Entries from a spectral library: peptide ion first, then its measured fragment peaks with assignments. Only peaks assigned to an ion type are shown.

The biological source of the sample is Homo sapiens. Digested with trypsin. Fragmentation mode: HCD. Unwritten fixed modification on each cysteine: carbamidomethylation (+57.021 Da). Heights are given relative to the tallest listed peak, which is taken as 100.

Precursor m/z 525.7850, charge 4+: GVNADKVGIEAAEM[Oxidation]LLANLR
BEGIN PEAKS
> 102.055 12 = imm(E);
> 129.102 100 = a2;
> 157.097 28 = b2;
> 158.090 5 = y1-NH3;
> 175.119 11 = y1;
> 185.127 5 = int. LA;
> 186.087 8 = int. NA;
> 201.087 6 = int. EA;
> 271.140 7 = b3;
> 277.085 7 = int. EM[Oxidation];
> 288.201 5 = y2;
> 348.121 7 = int. AEM[Oxidation];
> 402.245 20 = y3;
> 412.254 6 = int. LLAN;
> 473.283 70 = y4;
> 527.780 5 = b11++;
> 563.297 4 = b12++;
> 586.366 41 = y5;
> 782.490 5 = y7-CH4SO;
> 836.458 9 = b9-H2O;
> 898.453 4 = b18-NH3++
END PEAKS
Probability: 99%

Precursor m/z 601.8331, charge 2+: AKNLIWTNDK
BEGIN PEAKS
> 129.103 100 = y1-H2O;
> 130.087 11 = y1-NH3;
> 147.113 11 = y1;
> 159.092 4 = imm(W);
> 183.114 12 = b2-NH3;
> 200.140 35 = b2;
> 228.135 5 = int. NL;
> 230.078 11 = int. ND;
> 244.131 19 = y2-H2O;
> 262.140 12 = y2;
> 288.136 3 = int. WT;
> 297.159 4 = b3-NH3;
> 313.117 4 = int. TND-H2O;
> 314.183 14 = b3;
> 331.127 9 = int. TND;
> 341.220 16 = int. NLI;
> 359.159 5 = y3-NH3;
> 376.185 20 = y3;
> 399.273 3 = a4;
> 427.265 4 = b4;
> 459.224 7 = y4-H2O;
> 460.206 3 = y4-NH3;
> 477.232 37 = y4;
> 512.358 4 = a5;
> 517.204 10 = int. WTND;
> 540.353 5 = b5;
> 645.299 12 = y5-H2O;
> 646.281 4 = y5-NH3;
> 663.313 67 = y5;
> 776.395 41 = y6;
> 889.482 21 = y7;
> 986.500 14 = y8-NH3;
> 1003.527 48 = y8
END PEAKS
Probability: 99%